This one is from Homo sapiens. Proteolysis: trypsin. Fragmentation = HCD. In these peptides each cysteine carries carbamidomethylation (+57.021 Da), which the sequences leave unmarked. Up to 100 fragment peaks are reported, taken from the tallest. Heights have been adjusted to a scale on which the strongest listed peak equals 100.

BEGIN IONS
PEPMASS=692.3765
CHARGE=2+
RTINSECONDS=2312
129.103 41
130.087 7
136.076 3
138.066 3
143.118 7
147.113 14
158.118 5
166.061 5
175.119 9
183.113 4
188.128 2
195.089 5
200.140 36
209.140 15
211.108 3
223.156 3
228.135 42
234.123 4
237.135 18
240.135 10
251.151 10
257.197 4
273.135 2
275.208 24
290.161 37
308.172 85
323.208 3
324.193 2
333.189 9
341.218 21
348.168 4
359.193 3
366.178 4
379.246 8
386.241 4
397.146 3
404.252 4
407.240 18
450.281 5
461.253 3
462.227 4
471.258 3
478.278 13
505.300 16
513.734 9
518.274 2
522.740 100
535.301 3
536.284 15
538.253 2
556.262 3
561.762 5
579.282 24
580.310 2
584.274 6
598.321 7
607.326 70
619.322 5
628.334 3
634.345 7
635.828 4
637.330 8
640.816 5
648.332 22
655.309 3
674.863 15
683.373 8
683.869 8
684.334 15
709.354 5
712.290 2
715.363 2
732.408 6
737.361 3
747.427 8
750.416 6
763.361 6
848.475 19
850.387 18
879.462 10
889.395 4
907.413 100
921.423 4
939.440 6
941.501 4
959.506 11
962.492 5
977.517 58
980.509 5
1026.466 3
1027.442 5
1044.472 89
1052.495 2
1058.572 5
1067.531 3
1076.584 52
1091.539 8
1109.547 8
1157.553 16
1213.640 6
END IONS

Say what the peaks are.
129.103	y1-H2O
130.087	y1-NH3
143.118	a2
147.113	y1
209.140	int HV-CO
223.156	int IH-CO
237.135	int HV
251.151	int IH
257.197	y2-H2O
275.208	y2
290.161	b3-H2O
308.172	b3
348.168	int HVE-H2O
359.193	int TEK
366.178	int HVE
379.246	a4
386.241	y3-H2O
404.252	y3
407.240	b4
505.300	y4
518.274	b5-H2O
536.284	b5
598.321	y10-H2O²⁺
607.326	y10²⁺
619.322	b11²⁺
634.345	y5
637.330	b6
683.373	prec-H2O²⁺
683.869	prec-NH3²⁺
732.408	b7-H2O
747.427	y6
750.416	b7
848.475	y7
879.462	b8
959.506	y8-H2O
962.492	b9-H2O
977.517	y8
980.509	b9
1058.572	y9-H2O
1076.584	y9
1091.539	b10-H2O
1109.547	b10
1213.640	y10

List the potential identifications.
GIHVETLETEKK
Certainty: secure, 99%

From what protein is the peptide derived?
Poly(A)-specific ribonuclease PARN (PARN, O95453), residues 224 to 235.

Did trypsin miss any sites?
Yes, 1; the enzyme did not cut after K11.

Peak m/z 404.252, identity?
That peak, m/z 404.252, is y3: the last 3 residues (EKK), charge 1+.

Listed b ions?
b3, b4, b5, b6, b7, b8, b9, b10 and b11.